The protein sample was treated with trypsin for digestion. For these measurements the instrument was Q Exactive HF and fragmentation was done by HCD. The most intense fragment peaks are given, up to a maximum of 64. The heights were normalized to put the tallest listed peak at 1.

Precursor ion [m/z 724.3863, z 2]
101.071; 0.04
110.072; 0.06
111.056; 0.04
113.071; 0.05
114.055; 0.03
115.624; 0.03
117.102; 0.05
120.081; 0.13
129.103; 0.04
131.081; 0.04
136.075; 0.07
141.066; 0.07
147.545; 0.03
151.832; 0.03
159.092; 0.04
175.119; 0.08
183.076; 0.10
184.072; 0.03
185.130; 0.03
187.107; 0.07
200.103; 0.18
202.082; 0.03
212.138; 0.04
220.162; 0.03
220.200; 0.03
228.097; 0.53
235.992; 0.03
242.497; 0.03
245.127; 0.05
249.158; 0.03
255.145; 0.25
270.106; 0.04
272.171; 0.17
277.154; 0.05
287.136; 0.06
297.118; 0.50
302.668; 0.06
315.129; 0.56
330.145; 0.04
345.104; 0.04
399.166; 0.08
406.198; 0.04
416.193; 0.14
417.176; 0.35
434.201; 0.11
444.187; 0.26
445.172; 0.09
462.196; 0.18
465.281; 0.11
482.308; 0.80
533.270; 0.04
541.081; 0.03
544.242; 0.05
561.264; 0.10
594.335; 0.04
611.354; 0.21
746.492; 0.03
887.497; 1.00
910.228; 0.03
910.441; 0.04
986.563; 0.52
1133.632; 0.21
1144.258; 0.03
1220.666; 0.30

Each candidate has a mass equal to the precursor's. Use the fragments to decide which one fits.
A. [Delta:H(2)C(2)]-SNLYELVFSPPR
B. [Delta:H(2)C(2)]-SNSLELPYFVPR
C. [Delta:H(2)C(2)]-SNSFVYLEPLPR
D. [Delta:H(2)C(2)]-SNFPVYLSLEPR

(C)

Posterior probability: 85%
Explained peaks: 175.119: y1 | 272.171: y2 | 482.308: y4 | 611.354: y5 | 887.497: y7 | 986.563: y8 | 1133.632: y9 | 1220.666: y10 | 114.055: b1 | 228.097: b2 | 315.129: b3 | 462.196: b4 | 561.264: b5 | 255.145: y2-NH3 | 465.281: y4-NH3 | 297.118: b3-H2O | 444.187: b4-H2O | 445.172: b4-NH3 | 544.242: b5-NH3 | 200.103: a2 | 287.136: a3 | 434.201: a4 | 533.270: a5 | 184.072: int(NS-H2O) | 202.082: int(NS) | 249.158: int(YL-CO) | 277.154: int(YL) | 406.198: int(YLE) | 120.081: immonium F | 136.075: immonium Y